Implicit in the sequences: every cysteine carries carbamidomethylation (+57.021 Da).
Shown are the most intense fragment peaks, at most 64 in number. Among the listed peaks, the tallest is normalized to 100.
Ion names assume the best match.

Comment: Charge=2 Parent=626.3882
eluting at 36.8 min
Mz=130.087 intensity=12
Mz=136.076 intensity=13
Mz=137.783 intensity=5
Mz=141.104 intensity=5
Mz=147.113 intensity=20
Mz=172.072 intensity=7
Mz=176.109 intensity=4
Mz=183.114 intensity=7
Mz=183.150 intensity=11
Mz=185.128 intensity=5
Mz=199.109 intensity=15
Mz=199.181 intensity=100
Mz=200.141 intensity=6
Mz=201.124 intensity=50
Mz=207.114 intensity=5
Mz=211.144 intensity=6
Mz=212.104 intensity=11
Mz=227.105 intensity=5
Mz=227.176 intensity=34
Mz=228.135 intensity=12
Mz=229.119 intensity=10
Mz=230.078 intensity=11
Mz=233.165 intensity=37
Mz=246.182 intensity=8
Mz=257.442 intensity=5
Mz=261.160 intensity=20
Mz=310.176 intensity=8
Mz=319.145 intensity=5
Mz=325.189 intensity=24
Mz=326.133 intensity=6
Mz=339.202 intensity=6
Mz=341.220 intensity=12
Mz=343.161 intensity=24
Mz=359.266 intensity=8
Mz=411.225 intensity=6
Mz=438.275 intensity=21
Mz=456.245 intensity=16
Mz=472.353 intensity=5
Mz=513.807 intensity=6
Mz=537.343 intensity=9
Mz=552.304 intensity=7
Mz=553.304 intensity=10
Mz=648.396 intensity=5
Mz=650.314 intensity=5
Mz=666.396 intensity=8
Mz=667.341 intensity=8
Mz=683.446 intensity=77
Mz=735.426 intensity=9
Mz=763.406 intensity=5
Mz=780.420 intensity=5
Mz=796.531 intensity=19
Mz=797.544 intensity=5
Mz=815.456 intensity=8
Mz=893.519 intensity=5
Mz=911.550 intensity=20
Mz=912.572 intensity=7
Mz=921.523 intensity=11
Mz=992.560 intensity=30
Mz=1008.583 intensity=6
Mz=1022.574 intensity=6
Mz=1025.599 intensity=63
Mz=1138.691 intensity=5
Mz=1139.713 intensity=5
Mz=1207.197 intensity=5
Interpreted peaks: 147.113 is y(1) +K | 246.182 is y(2) +V | 359.266 is y(3) +I | 472.353 is y(4) +L | 683.446 is y(6) +PN | 796.531 is y(7) +L | 911.550 is y(8) +D | 1025.599 is y(9) +N | 1138.691 is y(10) +L | 227.176 is b(2) +IL | 341.220 is b(3) +N | 456.245 is b(4) +D | 780.420 is b(7) +LPN | 893.519 is b(8) +L | 130.087 is y(1)-NH3 | 1008.583 is y(9)-NH3 | 552.304 is b(5)-NH3 | 763.406 is b(7)-NH3 | 199.181 is a(2) | 183.150 is LP-CO internal | 200.141 is LN-CO internal | 201.124 is DL-CO internal | 211.144 is LP internal | 212.104 is PN internal | 228.135 is LN internal | 229.119 is DL internal | 230.078 is ND internal | 325.189 is LPN internal | 343.161 is LND internal | 438.275 is LPNL internal | 537.343 is PNLIV internal
First choice: ILNDLPNLIVK (high, 99%)
Elemental formula: C58H102N14O16 | Monoisotopic mass: 1250.7598 Da | Precursor mass error: +1.6 ppm | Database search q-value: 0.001 | Neutral mass: 1250.762 Da | Termini: one end was not made by the enzyme | Residues the ladder does not order: P6-N7

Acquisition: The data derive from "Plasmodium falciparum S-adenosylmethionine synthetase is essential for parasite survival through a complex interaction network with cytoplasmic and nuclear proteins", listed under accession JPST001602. Recorded for this sample: organism: Plasmodium falciparum; strain: NF54; extract: streptavidin pull-down of biotinylated proteins; method: nanoLC-MS/MS Orbitrap Exploris 480 DDA positive mode. The proteins had been digested by trypsin. Method used for fragmentation: HCD.